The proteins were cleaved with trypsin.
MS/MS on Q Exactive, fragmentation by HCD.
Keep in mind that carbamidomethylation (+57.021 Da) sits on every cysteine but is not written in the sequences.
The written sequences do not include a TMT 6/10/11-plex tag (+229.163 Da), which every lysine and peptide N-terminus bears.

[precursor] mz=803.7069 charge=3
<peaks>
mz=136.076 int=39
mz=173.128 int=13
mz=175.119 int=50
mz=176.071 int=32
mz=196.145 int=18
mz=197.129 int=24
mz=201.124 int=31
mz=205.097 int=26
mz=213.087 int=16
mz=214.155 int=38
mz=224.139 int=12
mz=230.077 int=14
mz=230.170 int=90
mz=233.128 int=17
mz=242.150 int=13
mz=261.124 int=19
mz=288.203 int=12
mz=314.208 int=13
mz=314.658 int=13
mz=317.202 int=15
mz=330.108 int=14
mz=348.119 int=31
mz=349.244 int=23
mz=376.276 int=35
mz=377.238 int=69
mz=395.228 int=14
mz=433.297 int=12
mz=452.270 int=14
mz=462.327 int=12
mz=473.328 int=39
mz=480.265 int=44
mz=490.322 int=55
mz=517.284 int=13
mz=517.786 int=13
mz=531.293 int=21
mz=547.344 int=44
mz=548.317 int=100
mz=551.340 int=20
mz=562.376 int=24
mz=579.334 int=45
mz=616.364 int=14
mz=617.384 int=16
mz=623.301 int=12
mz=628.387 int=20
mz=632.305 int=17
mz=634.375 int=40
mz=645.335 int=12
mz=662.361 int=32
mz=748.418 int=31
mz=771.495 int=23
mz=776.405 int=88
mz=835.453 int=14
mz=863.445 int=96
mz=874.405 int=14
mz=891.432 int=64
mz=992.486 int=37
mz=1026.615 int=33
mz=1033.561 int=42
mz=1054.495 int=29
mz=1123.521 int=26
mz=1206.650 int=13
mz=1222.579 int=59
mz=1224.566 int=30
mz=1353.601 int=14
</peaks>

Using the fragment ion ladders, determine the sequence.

A precursor at m/z 803.7069 with charge 3+ means a neutral mass of 2408.099 Da.

The y-ion series, read from the C-terminus, with a start of 19.018 (water plus a proton):
y1 175.119: +156.101 = R
y2 288.203: +113.084 = L/I
y4 548.317: +260.114 = possibly L/I + M(+15.99), or P + Y
y5 662.361: +114.044 = N
y6 776.405: +114.044 = N
y7 891.432: +115.027 = D
y8 1054.495: +163.063 = Y
Delta mass, final y ion to intact peptide (MH+): 1354.61 = a gap that this step does not resolve

Here is the b series, read from the N-terminus and starting from a proton (1.007):
b1 377.238: +376.231 = F with the terminal +229.16
b2 490.322: +113.084 = L/I
b3 547.344: +57.022 = G
b4 634.375: +87.031 = S
b5 748.418: +114.043 = N
b6 863.445: +115.027 = D
b7 992.486: +129.041 = E

The complement of y 1054.495 lies 363.13 from b 992.486: a gap that this step does not resolve

Sequence with mass gaps: FLGSNDE{363.13}YDNN{260.114}LR. Read L as L or I.

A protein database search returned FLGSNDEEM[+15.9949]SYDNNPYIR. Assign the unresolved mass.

- EM[+15.9949]S: calculated 363.110, observed 363.13
- PY: calculated 260.116, observed 260.114
Total: 2408.079 Da calculated, 2408.099 Da from the precursor.

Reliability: probable
Fragment annotation:
mz,ion
548.317,y4
863.445,b6
230.170,tag ion
776.405,y6
377.238,b1
891.432,y7
490.322,b2
175.119,y1
547.344,b3
634.375,b4
136.076,immonium Y
992.486,b7
662.361,y5
748.418,b5
1224.566,y10-CH4SO
1054.495,y8
1123.521,y9-H2O
349.244,a1
531.293,y4-NH3
261.124,int(PY)
233.128,int(PY-CO)
1353.601,y11-CH4SO
835.453,a6
616.364,b4-H2O
874.405,y7-NH3
230.077,int(ND)
462.327,a2
645.335,y5-NH3
288.203,y2